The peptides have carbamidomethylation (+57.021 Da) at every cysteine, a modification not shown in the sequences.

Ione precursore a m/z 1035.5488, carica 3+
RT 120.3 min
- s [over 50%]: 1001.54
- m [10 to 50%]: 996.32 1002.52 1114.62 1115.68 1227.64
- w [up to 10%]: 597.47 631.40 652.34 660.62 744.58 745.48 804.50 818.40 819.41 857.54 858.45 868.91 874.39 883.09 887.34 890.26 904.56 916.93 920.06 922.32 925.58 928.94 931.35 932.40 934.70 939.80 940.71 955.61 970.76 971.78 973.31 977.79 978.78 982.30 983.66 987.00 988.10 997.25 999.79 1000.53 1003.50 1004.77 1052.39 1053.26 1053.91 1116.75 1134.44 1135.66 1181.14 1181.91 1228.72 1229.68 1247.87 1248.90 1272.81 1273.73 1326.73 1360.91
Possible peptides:
1) M[Oxidation]KILELPYASGDLSMLVLLPDEVSGLER (confidence 90%)
Modifications: oxidation on M1
Molecular formula: C138H230N32O44S2
Theoretical neutral mass: 3103.6185 Da
Mass error: +2.0 ppm
Bonds covered: 8 of 27
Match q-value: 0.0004
Order taken from the database: M1-E5, P7-L16, D21-V23, S24-R28
Labelled peaks: 631.40 b5 | 744.58 b6 | 745.48 b6 iso1 | 904.56 y8 | 996.32 b18²⁺ | 1001.54 y9 | 1002.52 y9 iso1 | 1114.62 y10 | 1115.68 y10 iso1 | 1181.14 y22²⁺ | 1227.64 y11 | 1228.72 y11 iso1 | 1272.81 b23²⁺ | 1326.73 y12

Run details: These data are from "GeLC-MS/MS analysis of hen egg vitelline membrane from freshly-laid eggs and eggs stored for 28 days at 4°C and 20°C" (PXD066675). In terms of species, the sample is from Gallus gallus. Sample conditions: strain: Lohmann Tradition laying hens; material: egg vitelline membrane; time: 0 days (freshly laid); treatment: none (freshly laid). The proteins were cleaved with trypsin. Data were collected on LTQ Orbitrap Velos. Fragments were measured at unit resolution, so match them within 0.5 m/z.